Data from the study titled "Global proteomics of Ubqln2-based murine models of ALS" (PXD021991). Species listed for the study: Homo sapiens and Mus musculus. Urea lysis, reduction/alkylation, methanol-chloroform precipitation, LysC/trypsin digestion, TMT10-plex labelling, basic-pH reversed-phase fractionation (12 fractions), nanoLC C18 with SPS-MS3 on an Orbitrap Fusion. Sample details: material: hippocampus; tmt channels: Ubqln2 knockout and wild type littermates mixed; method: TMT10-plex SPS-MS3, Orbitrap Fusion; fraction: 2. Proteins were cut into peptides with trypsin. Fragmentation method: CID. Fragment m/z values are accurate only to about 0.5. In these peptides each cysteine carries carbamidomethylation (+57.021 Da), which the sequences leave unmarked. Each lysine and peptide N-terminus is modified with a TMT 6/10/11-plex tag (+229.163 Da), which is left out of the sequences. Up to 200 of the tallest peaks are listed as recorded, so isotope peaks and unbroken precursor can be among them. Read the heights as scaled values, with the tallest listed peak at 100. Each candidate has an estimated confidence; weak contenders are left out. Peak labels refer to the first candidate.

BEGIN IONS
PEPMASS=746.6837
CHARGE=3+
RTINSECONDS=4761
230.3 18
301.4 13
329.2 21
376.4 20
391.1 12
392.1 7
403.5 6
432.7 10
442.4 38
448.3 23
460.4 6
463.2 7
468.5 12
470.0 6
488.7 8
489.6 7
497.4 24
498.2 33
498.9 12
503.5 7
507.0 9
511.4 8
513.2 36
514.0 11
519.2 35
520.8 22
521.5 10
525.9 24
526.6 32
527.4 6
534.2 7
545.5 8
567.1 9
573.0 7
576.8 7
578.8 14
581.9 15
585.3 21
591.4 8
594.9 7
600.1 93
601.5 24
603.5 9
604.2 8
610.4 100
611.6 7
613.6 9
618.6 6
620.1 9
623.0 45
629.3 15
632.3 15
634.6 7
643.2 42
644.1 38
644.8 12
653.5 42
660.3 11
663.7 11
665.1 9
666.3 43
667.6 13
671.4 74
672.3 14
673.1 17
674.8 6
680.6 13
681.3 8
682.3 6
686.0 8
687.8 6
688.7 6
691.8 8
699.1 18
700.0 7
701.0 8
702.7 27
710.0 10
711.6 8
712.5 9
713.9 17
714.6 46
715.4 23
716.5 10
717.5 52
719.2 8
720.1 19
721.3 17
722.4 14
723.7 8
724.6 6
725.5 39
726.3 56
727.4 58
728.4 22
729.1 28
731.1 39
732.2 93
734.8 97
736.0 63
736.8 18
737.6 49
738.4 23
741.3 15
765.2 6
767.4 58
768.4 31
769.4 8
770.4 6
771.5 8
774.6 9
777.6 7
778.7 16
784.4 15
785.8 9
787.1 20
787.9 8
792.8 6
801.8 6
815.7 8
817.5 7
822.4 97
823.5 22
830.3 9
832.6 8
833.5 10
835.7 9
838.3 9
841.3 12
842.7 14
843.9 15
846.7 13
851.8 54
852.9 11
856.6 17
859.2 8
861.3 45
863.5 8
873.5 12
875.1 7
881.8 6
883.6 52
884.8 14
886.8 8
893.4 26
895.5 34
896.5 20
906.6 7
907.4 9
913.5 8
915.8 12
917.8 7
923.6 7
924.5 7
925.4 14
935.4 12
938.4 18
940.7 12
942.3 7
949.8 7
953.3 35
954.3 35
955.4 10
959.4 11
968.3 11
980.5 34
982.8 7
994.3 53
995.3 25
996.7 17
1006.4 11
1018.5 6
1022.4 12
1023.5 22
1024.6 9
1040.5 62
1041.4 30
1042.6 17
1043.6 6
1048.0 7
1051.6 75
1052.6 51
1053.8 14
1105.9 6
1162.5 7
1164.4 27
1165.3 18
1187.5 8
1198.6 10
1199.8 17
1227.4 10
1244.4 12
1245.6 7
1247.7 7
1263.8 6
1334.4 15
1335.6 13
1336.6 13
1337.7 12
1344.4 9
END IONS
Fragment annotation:
| m/z | ion |
|---|---|
| 391.1 | y3 |
| 519.2 | y4 |
| 666.3 | y5 |
| 767.4 | y6 |
| 838.3 | y7 |
| 953.3 | y8 |
| 1040.5 | y9 |
| 520.8 | y9(2+) |
| 1187.5 | y10 |
| 623.0 | y11(2+) |
| 895.5 | b6 |
| 1051.6 | b8 |
| 1198.6 | b9 |
| 600.1 | b9(2+) |
| 643.2 | b10(2+) |
| 701.0 | b11(2+) |
| 787.1 | b13(2+) |
| 935.4 | y8-H2O |
| 727.4 | b12-H2O(2+) |
| 585.3 | b4-H2O or y10-H2O(2+) |
| 768.4 | y6 isotope |
| 896.5 | b6 isotope |
| 1041.4 | y9 isotope |
| 1052.6 | b8 isotope |
Sequence: MAGNEYVGFSN[Deamidated]ATFQSER
Estimated confidence: favoured